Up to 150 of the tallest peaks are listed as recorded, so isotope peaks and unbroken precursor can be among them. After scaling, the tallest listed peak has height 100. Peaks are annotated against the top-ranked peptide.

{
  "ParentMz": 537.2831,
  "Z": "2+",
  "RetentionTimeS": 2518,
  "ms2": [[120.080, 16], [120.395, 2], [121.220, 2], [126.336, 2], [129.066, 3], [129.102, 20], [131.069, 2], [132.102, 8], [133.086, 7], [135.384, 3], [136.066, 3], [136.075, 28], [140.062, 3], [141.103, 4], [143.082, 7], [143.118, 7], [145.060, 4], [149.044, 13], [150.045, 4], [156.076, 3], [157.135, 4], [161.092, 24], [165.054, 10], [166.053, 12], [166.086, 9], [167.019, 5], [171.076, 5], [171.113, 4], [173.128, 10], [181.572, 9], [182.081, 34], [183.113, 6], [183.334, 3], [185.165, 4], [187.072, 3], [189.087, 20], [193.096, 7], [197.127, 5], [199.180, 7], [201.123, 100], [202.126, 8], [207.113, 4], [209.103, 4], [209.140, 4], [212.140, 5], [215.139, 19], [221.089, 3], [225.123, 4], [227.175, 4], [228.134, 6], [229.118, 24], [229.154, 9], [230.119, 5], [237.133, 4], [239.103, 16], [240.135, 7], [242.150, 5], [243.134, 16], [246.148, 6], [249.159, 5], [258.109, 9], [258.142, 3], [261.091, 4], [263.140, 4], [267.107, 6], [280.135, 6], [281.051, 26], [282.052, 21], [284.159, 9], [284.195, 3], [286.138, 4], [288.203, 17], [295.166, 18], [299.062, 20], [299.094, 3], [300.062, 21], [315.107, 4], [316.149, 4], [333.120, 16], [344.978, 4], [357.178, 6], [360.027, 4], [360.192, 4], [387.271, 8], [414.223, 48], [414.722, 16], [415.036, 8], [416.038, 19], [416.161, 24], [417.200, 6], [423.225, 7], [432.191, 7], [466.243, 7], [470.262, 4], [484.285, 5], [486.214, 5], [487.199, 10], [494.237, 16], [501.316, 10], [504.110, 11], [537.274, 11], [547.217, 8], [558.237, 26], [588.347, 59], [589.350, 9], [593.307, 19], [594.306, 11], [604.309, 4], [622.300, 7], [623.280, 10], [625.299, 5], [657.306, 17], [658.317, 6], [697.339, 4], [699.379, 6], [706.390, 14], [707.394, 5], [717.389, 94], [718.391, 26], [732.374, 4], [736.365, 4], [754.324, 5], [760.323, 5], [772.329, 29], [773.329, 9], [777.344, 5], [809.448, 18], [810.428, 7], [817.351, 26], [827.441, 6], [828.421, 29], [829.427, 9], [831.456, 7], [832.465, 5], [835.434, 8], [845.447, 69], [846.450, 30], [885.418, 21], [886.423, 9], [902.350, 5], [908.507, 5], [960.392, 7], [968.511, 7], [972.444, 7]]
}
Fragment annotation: 132.102 is y(1) +L | 288.203 is y(2) +R | 387.271 is y(3) +V | 501.316 is y(4) +N | 588.347 is y(5) +S | 717.389 is y(6) +E | 845.447 is y(7) +Q | 423.225 is y(7)^2 | 229.118 is b(2) +DL | 357.178 is b(3) +Q | 486.214 is b(4) +E | 484.285 is y(4)-17 | 699.379 is y(6)-18 | 827.441 is y(7)-18 | 828.421 is y(7)-17 | 414.223 is y(7)-18^2 | 201.123 is a(2) | 202.126 is a(2) iso1 | 230.119 is b(2) iso1 | 414.722 is y(7)-18^2 iso1 | 589.350 is y(5) iso1 | 718.391 is y(6) iso1 | 829.427 is y(7)-17 iso1 | 846.450 is y(7) iso1
Best match: DLQESNVRL
P(correct): 99%
Modifications: none
Formula: C44H76N14O17
Calculated mass: 1072.5513 Da
Backbone bonds with an ion: 7 of 8
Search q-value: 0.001
Organism: Homo sapiens
Observed mass: 1072.552 Da

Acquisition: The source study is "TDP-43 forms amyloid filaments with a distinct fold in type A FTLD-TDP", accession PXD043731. Derived from Homo sapiens. Peptides were produced with chymotrypsin as the protease. Fragment spectra were generated by HCD and measured on Orbitrap Eclipse.